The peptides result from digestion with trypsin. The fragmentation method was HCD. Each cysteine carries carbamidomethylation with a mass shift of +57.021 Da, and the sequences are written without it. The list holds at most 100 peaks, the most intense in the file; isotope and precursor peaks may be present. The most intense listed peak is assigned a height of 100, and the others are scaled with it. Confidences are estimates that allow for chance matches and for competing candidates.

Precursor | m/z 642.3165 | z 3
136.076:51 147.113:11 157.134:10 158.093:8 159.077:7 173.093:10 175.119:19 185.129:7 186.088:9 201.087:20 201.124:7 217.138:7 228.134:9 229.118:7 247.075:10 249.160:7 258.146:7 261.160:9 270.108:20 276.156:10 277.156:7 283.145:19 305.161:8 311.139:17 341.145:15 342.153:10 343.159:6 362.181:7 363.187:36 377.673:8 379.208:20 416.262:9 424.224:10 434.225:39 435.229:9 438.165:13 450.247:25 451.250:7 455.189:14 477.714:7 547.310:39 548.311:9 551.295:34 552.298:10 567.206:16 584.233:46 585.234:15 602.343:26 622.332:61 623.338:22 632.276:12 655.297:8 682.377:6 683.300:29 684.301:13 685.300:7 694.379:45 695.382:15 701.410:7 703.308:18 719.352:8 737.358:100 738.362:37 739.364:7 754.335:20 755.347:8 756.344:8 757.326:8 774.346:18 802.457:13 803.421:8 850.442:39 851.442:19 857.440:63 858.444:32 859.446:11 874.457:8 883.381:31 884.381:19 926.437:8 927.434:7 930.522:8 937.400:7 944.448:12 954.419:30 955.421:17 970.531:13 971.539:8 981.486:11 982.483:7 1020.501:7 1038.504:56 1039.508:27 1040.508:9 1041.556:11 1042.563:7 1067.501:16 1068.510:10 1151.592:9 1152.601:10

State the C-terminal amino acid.
R, arginine.

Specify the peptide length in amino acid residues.
19 amino acid residues.

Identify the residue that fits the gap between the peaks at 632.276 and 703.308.
The interval measures 71.032 and matches alanine (A), residue mass 71.037.

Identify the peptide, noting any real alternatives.
MDTGLNAAIGMIDATAGFR
Estimated confidence: 99%

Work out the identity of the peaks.
175.119 is y1 | 379.208 is y3 | 450.247 is y4 | 551.295 is y5 | 622.332 is y6 | 737.358 is y7 | 850.442 is y8 | 981.486 is y9 | 1038.504 is y10 | 1151.592 is y11 | 247.075 is b2 | 632.276 is b6 | 703.308 is b7 | 774.346 is b8 | 944.448 is b10 | 158.093 is y1-NH3 | 305.161 is y2-NH3 | 362.181 is y3-NH3 | 719.352 is y7-H2O | 1020.501 is y10-H2O | 757.326 is b8-NH3 | 926.437 is b10-H2O | 451.250 is y4+i | 552.298 is y5+i | 623.338 is y6+i | 738.362 is y7+i | 739.364 is y7+2i | 851.442 is y8+i | 927.434 is b10-H2O+i | 982.483 is y9+i | 1039.508 is y10+i | 1040.508 is y10+2i | 1152.601 is y11+i
Probably co-isolated: PGDANEVAEAIYFLASEK [z=3] - 147.113 is y1 | 270.108 is b3 | 276.156 is y2 | 341.145 is b4 | 363.187 is y3 | 434.225 is y4 | 455.189 is b5 | 547.310 is y5 | 584.233 is b6 | 683.300 is b7 | 694.379 is y6 | 754.335 is b8 | 857.440 is y7 | 883.381 is b9 | 954.419 is b10 | 970.531 is y8 | 1041.556 is y9 | 1067.501 is b11